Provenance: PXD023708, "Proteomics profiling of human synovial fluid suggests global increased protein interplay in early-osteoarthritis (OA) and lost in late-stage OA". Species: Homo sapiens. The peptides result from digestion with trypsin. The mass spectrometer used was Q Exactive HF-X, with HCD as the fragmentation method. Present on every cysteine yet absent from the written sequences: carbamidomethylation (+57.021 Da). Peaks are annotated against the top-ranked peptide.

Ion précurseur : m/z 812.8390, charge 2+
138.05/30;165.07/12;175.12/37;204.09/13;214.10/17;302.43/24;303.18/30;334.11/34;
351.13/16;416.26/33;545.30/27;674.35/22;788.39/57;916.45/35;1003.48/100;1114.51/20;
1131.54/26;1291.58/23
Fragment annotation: 175.12 (y1), 303.18 (y2), 416.26 (y3), 545.30 (y4), 674.35 (y5), 788.39 (y6), 916.45 (y7), 1003.48 (y8), 1131.54 (y9), 1291.58 (y10), 334.11 (b3), 1114.51 (y9-NH3)
Putative IDs:
1. ADM(+15.99)CQSQNEELQR (prob. 99%)
Monoisotopic mass: 1623.6617 Da
Bonds covered: 10 of 12
Protein: Afamin (AFM, P43652)
Precursor neutral mass: 1623.663 Da
Specificity: one end was not made by the enzyme
Order not shown by the fragments: A1-M3